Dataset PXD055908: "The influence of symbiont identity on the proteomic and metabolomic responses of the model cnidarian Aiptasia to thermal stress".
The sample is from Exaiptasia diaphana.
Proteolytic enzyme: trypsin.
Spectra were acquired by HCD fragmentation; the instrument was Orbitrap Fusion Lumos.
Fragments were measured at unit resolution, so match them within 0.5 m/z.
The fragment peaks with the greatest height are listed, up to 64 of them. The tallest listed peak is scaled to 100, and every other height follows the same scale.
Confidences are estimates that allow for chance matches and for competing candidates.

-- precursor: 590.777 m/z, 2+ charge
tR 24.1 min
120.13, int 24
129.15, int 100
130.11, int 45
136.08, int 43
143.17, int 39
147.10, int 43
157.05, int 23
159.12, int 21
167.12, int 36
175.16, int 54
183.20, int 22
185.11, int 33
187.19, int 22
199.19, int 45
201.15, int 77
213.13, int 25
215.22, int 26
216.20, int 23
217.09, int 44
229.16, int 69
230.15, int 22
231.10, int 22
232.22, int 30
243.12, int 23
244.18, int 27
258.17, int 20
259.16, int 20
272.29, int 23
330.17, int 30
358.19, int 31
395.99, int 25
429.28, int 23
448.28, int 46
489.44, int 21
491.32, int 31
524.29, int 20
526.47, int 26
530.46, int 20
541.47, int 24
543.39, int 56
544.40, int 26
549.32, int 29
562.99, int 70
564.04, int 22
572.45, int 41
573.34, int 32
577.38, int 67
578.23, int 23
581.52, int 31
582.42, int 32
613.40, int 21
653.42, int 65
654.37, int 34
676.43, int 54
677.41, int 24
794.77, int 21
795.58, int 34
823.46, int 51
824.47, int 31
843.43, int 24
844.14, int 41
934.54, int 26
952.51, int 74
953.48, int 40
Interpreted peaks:
175.16,y1
232.22,y2
448.28,y4
577.38,y5
676.43,y6
823.46,y7
952.51,y8
541.47,y9^2
229.16,b2
358.19,b3
215.22,y2-NH3
201.15,a2
330.17,a3
120.13,F immonium
578.23,y5 iso1
677.41,y6 iso1
824.47,y7 iso1
953.48,y8 iso1
Candidate: VEEFVESEGR
Assignment confidence: 0.99
Modifications: none; Molecular formula: C50H77N13O20; Monoisotopic mass: 1179.5408 Da; Matched intensity: 34%; Bonds covered: 8 of 9; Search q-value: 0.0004; Source protein: methylmalonyl-CoA mutase (A0A913XP54); Location: 599-608; Taxon: Exaiptasia diaphana; Residues whose order the peaks leave open: S7-E8